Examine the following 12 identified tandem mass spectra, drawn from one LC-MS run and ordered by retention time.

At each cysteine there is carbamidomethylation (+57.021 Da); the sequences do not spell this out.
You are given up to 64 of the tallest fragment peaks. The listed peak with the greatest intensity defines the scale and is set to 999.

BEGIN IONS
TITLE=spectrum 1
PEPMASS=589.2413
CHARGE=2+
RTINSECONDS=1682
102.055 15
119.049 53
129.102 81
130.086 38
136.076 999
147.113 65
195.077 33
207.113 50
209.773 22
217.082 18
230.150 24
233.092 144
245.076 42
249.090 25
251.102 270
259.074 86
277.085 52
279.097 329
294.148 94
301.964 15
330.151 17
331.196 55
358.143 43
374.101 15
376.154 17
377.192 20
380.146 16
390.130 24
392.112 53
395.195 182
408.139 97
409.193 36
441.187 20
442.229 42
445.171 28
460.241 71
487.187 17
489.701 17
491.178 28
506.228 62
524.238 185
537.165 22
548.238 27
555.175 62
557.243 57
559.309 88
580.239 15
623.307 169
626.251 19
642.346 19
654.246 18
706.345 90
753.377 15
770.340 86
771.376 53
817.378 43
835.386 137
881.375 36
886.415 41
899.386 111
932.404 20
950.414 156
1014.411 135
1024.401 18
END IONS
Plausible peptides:
1. YDEM[Oxidation]VETM[Oxidation]K, probability 99%
Formula: C48H76N10O20S2 | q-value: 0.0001 | Residues the ladder does not order: none
Matched peaks: 147.113 is y1 +K | 294.148 is y2 +M[Oxidation] | 395.195 is y3 +T | 524.238 is y4 +E | 623.307 is y5 +V | 770.340 is y6 +M[Oxidation] | 899.386 is y7 +E | 1014.411 is y8 +D | 279.097 is b2 +YD | 408.139 is b3 +E | 555.175 is b4 +M[Oxidation] | 654.246 is b5 +V | 129.102 is y1-H2O | 130.086 is y1-NH3 | 230.150 is y2-CH4SO | 331.196 is y3-CH4SO | 460.241 is y4-CH4SO | 506.228 is y4-H2O | 559.309 is y5-CH4SO | 706.345 is y6-CH4SO | 835.386 is y7-CH4SO | 881.375 is y7-H2O | 441.187 is y7-H2O^2+ | 950.414 is y8-CH4SO | 390.130 is b3-H2O | 491.178 is b4-CH4SO | 537.165 is b4-H2O | 251.102 is a2 | 380.146 is a3 | 626.251 is a5 | 557.243 is precursor-CH4SO^2+ | 580.239 is precursor-H2O^2+ | 217.082 is int. DE-CO | 245.076 is int. DE | 249.090 is int. TM[Oxidation] | 259.074 is int. EM[Oxidation]-H2O | 277.085 is int. EM[Oxidation] | 358.143 is int. EM[Oxidation]V-H2O | 374.101 is int. DEM[Oxidation]-H2O | 376.154 is int. EM[Oxidation]V | 392.112 is int. DEM[Oxidation] | 102.055 is imm E | 136.076 is imm Y

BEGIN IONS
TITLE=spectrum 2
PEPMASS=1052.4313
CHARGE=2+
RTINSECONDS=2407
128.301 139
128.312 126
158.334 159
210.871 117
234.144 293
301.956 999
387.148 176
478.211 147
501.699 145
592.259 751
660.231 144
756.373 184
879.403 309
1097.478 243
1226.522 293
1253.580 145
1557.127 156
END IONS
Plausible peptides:
1. STSETNEEEAM[Oxidation]SSINEDSK, probability 90%
Formula: C80H130N22O42S | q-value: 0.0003 | Residues the ladder does not order: S1-E8, A10-M11, S12-I14, E16-D17, S18-K19
Matched peaks: 234.144 is y2 +SK | 478.211 is y4 +ED | 592.259 is y5 +N | 879.403 is y8 +SSI | 1097.478 is y10 +AM[Oxidation] | 1226.522 is y11 +E | 387.148 is b4-H2O

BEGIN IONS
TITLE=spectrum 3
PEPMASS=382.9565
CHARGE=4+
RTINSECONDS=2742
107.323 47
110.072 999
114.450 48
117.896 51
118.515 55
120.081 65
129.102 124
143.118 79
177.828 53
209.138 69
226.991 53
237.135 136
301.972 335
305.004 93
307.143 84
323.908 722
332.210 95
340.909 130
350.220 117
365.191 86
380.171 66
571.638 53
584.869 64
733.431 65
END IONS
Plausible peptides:
1. HVIIHGISIHDCK, probability 90%
Formula: C67H109N21O18S | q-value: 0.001 | Residues the ladder does not order: H1-V2, I4-I7, S8-D11, C12-K13
Matched peaks: 307.143 is y2 +CK | 380.171 is y6^2+ | 237.135 is b2 +HV | 350.220 is b3 +I | 129.102 is y1-H2O | 332.210 is b3-H2O | 209.138 is a2 | 110.072 is imm H

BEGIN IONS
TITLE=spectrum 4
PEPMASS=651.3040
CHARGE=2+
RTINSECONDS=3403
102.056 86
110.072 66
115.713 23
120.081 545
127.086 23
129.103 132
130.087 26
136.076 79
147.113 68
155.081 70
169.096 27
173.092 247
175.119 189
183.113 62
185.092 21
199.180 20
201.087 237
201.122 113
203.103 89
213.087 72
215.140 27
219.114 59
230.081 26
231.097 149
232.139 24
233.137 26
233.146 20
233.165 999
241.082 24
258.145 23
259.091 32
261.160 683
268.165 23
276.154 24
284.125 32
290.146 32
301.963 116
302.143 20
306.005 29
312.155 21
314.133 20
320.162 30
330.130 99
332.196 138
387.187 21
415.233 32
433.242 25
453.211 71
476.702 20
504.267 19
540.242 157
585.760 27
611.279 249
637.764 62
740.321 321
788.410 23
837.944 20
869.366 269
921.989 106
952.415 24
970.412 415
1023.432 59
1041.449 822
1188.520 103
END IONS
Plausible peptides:
1. LFATEEASYDR, probability 99%
Formula: C57H84N14O21 | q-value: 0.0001 | Residues the ladder does not order: none
Matched peaks: 175.119 is y1 +R | 290.146 is y2 +D | 453.211 is y3 +Y | 540.242 is y4 +S | 611.279 is y5 +A | 740.321 is y6 +E | 869.366 is y7 +E | 970.412 is y8 +T | 1041.449 is y9 +A | 1188.520 is y10 +F | 261.160 is b2 +LF | 332.196 is b3 +A | 433.242 is b4 +T | 476.702 is y8-H2O^2+ | 1023.432 is y9-H2O | 585.760 is y10-H2O^2+ | 415.233 is b4-H2O | 233.165 is a2 | 155.081 is int. AT-H2O | 173.092 is int. AT | 201.087 is int. EA | 203.103 is int. TE-CO | 213.087 is int. TE-H2O | 219.114 is int. FA | 231.097 is int. TE | 241.082 is int. EE-H2O | 259.091 is int. EE | 320.162 is int. FAT | 330.130 is int. EEA | 102.056 is imm E | 120.081 is imm F | 136.076 is imm Y

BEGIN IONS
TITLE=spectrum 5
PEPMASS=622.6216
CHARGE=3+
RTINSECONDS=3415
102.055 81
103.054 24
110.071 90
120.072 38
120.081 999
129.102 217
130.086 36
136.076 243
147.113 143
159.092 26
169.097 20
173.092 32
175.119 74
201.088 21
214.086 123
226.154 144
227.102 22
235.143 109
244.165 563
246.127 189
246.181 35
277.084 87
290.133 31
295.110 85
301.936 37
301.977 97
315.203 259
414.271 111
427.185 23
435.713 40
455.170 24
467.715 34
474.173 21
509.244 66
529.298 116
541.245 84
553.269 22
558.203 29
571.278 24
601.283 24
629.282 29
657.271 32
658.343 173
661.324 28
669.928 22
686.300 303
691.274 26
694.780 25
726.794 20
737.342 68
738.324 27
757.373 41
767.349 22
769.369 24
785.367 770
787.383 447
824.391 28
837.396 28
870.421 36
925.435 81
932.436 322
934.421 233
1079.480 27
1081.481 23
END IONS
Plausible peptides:
1. KPESEDVFM[Oxidation]EEDVAPK, probability 99%
Formula: C80H124N18O31S | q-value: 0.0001 | Residues the ladder does not order: K1-P2, E3-E5
Matched peaks: 147.113 is y1 +K | 244.165 is y2 +P | 315.203 is y3 +A | 414.271 is y4 +V | 529.298 is y5 +D | 658.343 is y6 +E | 787.383 is y7 +E | 934.421 is y8 +M[Oxidation] | 467.715 is y8^2+ | 1081.481 is y9 +F | 541.245 is y9^2+ | 226.154 is b2 +KP | 571.278 is b5 +ESE | 686.300 is b6 +D | 785.367 is b7 +V | 932.436 is b8 +F | 1079.480 is b9 +M[Oxidation] | 726.794 is b12^2+ +EED | 129.102 is y1-H2O | 130.086 is y1-NH3 | 769.369 is y7-H2O | 870.421 is y8-CH4SO | 435.713 is y8-CH4SO^2+ | 509.244 is y9-CH4SO^2+ | 169.097 is b3-H2O^2+ | 553.269 is b5-H2O | 767.349 is b7-H2O | 757.373 is a7 | 601.283 is precursor-CH4SO^3+ | 227.102 is int. PE | 277.084 is int. M[Oxidation]E | 295.110 is int. FM[Oxidation] | 558.203 is int. PESED | 657.271 is int. PESEDV | 102.055 is imm E | 120.081 is imm F

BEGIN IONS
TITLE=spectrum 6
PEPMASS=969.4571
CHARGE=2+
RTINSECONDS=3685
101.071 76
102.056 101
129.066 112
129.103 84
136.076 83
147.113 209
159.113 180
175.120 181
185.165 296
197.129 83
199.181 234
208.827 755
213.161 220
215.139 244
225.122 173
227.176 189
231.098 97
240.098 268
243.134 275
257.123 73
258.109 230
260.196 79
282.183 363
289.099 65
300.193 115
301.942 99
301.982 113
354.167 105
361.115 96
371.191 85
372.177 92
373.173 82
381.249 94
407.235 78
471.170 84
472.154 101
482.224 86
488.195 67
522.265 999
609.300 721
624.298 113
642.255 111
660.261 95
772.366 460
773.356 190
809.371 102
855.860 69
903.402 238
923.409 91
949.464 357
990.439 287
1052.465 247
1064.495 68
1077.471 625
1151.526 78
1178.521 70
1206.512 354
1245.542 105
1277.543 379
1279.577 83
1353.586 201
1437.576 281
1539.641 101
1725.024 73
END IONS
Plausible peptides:
1. LVSVGEDSVENSDAEM[Oxidation]LK, probability 99%
Formula: C79H132N20O34S | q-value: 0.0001 | Residues the ladder does not order: L1-V2, G5-E6, D7-S8, S12-E15
Matched peaks: 147.113 is y1 +K | 260.196 is y2 +L | 407.235 is y3 +M[Oxidation] | 809.371 is y7 | 923.409 is y8 +N | 1052.465 is y9 +E | 1151.526 is y10 +V | 1353.586 is y12 +DS | 1539.641 is y14 +GE | 213.161 is b2 +LV | 300.193 is b3 +S | 129.103 is y1-H2O | 282.183 is b3-H2O | 381.249 is b4-H2O | 185.165 is a2 | 102.056 is imm E
Likely interfering peptide: ELEQCAESSMYSPSYR (2+), giving 175.120 is y1 | 243.134 is b2 | 372.177 is b3 | 522.265 is y4 | 609.300 is y5 | 772.366 is y6 | 903.402 is y7 | 990.439 is y8 | 1077.471 is y9 | 1206.512 is y10 | 1277.543 is y11 | 1437.576 is y12

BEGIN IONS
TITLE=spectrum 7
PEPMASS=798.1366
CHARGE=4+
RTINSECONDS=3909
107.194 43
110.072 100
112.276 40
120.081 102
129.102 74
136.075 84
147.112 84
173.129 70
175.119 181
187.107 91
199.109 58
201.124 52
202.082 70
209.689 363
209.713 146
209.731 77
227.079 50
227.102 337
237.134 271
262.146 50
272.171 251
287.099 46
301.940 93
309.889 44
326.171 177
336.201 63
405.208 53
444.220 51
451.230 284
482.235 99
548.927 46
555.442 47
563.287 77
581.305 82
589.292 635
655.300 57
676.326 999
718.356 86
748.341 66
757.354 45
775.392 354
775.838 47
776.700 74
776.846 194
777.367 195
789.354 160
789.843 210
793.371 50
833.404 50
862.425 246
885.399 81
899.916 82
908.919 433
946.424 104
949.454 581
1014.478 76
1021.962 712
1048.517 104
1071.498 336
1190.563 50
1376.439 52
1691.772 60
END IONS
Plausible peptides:
1. VHVDPEITENSHVETEPEVVSSVSPTESR, probability 90%
Formula: C134H213N37O53 | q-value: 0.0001 | Residues the ladder does not order: V1-H2, P5-E16, P17-E18, P25-E27
Matched peaks: 175.119 is y1 +R | 262.146 is y2 +S | 589.292 is y5 +PTE | 676.326 is y6 +S | 775.392 is y7 +V | 862.425 is y8 +S | 949.454 is y9 +S | 1048.517 is y10 +V | 237.134 is b2 +VH | 336.201 is b3 +V | 451.230 is b4 +D | 908.919 is b16^2+ | 1021.962 is b18^2+ +PE | 1071.498 is b19^2+ +V | 776.700 is b21^3+ +VS | 899.916 is b16-H2O^2+ | 187.107 is int. VS | 199.109 is int. PT | 202.082 is int. NS | 227.102 is int. PE | 326.171 is int. PEV | 110.072 is imm H

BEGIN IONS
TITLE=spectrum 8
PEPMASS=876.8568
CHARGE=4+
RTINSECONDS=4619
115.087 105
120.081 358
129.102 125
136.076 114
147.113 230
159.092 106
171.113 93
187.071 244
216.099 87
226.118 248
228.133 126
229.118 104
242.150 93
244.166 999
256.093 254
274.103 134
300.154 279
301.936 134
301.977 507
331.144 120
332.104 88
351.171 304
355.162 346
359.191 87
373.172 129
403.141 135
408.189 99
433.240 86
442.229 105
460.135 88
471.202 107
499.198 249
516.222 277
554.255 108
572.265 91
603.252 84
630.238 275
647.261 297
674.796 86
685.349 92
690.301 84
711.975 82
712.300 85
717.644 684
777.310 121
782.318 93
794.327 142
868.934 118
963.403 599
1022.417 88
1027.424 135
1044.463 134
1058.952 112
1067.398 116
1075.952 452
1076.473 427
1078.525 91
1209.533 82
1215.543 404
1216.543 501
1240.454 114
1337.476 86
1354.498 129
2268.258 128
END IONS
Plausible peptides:
1. IGCNAMFTDDDNPQGSCQFHASGPFFHDGM[Oxidation]K, probability 90%
Formula: C148H210N42O50S4 | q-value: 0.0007 | Species: Arabidopsis thaliana | Residues the ladder does not order: I1-G2, N4-A5, T8-D11, G15-H20, A21-F26, H27-D28, G29-M30
Matched peaks: 147.113 is y1 +K | 351.171 is y3 +GM[Oxidation] | 603.252 is y5 +HD | 1209.533 is y11 | 963.403 is y17^2+ | 1027.424 is y18^2+ +Q | 1075.952 is y19^2+ +P | 717.644 is y19^3+ | 171.113 is b2 +IG | 331.144 is b3 +C | 516.222 is b5 +NA | 647.261 is b6 +M | 794.327 is b7 +F | 1240.454 is b11 | 1354.498 is b12 +N | 129.102 is y1-H2O | 499.198 is b5-NH3 | 630.238 is b6-NH3 | 777.310 is b7-NH3 | 1337.476 is b12-NH3 | 216.099 is int. ASG | 332.104 is int. GCN | 403.141 is int. GCNA | 120.081 is imm F

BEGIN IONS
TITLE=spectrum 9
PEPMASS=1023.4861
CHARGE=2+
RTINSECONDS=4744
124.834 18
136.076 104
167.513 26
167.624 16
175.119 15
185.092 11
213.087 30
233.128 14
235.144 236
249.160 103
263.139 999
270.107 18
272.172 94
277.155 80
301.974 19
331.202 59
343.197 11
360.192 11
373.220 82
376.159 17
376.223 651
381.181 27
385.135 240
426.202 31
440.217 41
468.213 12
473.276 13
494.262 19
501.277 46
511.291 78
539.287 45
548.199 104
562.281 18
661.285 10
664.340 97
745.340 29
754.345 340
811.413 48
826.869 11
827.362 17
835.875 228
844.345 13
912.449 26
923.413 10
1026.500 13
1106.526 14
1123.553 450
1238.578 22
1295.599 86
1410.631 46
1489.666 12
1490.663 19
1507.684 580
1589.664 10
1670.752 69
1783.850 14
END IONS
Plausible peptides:
1. VYIYPDGDPNTFYQTPR, probability 99%
Formula: C95H132N22O29 | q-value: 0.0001 | Residues the ladder does not order: V1-Y2
Matched peaks: 175.119 is y1 +R | 272.172 is y2 +P | 373.220 is y3 +T | 501.277 is y4 +Q | 664.340 is y5 +Y | 811.413 is y6 +F | 912.449 is y7 +T | 1026.500 is y8 +N | 1123.553 is y9 +P | 562.281 is y9^2+ | 1238.578 is y10 +D | 1295.599 is y11 +G | 1410.631 is y12 +D | 1507.684 is y13 +P | 754.345 is y13^2+ | 1670.752 is y14 +Y | 835.875 is y14^2+ | 263.139 is b2 +VY | 376.223 is b3 +I | 539.287 is b4 +Y | 923.413 is b8 | 1106.526 is y9-NH3 | 1489.666 is y13-H2O | 1490.663 is y13-NH3 | 745.340 is y13-H2O^2+ | 826.869 is y14-H2O^2+ | 827.362 is y14-NH3^2+ | 235.144 is a2 | 511.291 is a4 | 185.092 is int. PD-CO | 213.087 is int. PD | 249.160 is int. YI-CO | 270.107 is int. PDG | 277.155 is int. YI | 385.135 is int. PDGD | 440.217 is int. YIY | 136.076 is imm Y

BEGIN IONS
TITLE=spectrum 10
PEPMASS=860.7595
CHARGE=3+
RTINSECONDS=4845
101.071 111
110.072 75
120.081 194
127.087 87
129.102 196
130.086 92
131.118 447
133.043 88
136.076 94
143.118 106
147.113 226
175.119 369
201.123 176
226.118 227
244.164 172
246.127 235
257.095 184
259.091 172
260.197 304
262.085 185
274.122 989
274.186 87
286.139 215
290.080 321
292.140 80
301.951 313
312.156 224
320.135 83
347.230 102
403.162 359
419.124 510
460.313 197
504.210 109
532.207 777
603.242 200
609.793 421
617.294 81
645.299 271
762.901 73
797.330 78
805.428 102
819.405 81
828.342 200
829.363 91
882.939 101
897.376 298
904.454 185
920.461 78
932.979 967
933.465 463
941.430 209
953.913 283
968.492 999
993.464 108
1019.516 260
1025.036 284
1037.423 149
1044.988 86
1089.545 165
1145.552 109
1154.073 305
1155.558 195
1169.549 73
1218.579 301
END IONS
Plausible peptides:
1. ICEEIAGGLNNGPHVVDETDLSLK, probability 99%
Formula: C109H178N30O40S | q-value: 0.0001 | Residues the ladder does not order: I1-C2, G8-L9, N10-V15, E18-D20
Matched peaks: 147.113 is y1 +K | 260.197 is y2 +L | 347.230 is y3 +S | 460.313 is y4 +L | 805.428 is y7 +ETD | 920.461 is y8 +D | 1019.516 is y9 +V | 819.405 is y15^2+ | 904.454 is y17^2+ +GL | 932.979 is y18^2+ +G | 968.492 is y19^2+ +A | 1025.036 is y20^2+ +I | 1089.545 is y21^2+ +E | 1154.073 is y22^2+ +E | 274.122 is b2 +IC | 403.162 is b3 +E | 532.207 is b4 +E | 645.299 is b5 +I | 129.102 is y1-H2O | 130.086 is y1-NH3 | 1145.552 is y22-NH3^2+ | 246.127 is a2 | 504.210 is a4 | 617.294 is a5 | 201.123 is int. LS | 259.091 is int. EE | 262.085 is int. CE-CO | 290.080 is int. CE | 292.140 is int. GPH | 419.124 is int. CEE | 110.072 is imm H | 133.043 is imm C(cam)

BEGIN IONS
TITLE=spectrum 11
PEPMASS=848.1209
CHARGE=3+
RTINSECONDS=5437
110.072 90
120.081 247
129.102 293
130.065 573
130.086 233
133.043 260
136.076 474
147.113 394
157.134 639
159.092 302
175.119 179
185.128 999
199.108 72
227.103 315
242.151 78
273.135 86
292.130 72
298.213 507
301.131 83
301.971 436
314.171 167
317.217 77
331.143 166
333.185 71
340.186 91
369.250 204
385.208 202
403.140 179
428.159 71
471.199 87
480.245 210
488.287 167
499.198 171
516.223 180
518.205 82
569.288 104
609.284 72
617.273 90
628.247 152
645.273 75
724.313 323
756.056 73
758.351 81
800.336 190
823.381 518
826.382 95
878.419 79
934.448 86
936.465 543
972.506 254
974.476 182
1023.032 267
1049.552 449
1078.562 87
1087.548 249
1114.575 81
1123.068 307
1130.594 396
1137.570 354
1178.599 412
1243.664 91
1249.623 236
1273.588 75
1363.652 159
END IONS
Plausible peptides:
1. AIIAETGEEVEVDEVKVDTVVAVK, probability 90%
Formula: C111H188N26O41 | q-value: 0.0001 | Residues the ladder does not order: A1-I2, G7-V21, A22-V23
Matched peaks: 147.113 is y1 +K | 317.217 is y3 +AV | 972.506 is y18^2+ | 1023.032 is y19^2+ +T | 1087.548 is y20^2+ +E | 1123.068 is y21^2+ +A | 185.128 is b2 +AI | 298.213 is b3 +I | 369.250 is b4 +A | 129.102 is y1-H2O | 130.086 is y1-NH3 | 1078.562 is y20-H2O^2+ | 1114.575 is y21-NH3^2+ | 157.134 is a2 | 314.171 is int. IAE
Likely interfering peptide: LGCNAELIVDEFGEK (2+), giving 331.143 is b3 | 480.245 is y4 | 516.223 is b5 | 609.284 is y5 | 724.313 is y6 | 758.351 is b7 | 823.381 is y7 | 936.465 is y8 | 1049.552 is y9 | 1249.623 is y11

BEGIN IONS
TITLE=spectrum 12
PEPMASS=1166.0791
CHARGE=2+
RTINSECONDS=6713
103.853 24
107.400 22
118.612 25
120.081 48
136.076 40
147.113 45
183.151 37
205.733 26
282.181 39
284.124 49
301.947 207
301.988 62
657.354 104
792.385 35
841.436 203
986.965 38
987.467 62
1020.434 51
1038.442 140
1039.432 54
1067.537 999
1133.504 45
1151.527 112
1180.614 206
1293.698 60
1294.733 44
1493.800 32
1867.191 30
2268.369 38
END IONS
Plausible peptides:
1. ELTESFMEALIPEPSPGNIEK, probability 90%
Formula: C103H163N23O36S | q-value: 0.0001 | Residues the ladder does not order: E1-M7, E8-A9, P12-E13, P14-S15, P16-E20
Matched peaks: 147.113 is y1 +K | 657.354 is y6 | 841.436 is y8 +PS | 1067.537 is y10 +PE | 1180.614 is y11 +I | 1293.698 is y12 +L | 1493.800 is y14 +EA | 1038.442 is b9 | 1151.527 is b10 +L | 1020.434 is b9-H2O | 1133.504 is b10-H2O | 120.081 is imm F

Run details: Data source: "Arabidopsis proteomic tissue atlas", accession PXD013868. Sample source (organism): Arabidopsis thaliana. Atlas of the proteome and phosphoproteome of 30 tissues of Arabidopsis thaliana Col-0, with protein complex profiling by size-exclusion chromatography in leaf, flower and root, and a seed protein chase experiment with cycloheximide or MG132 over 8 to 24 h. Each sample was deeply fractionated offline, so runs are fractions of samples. Experimental condition: strain: Columbia-0; genotype: wild type. The enzyme used for digestion was trypsin. The instrument was Q Exactive HF, and the fragmentation method was HCD.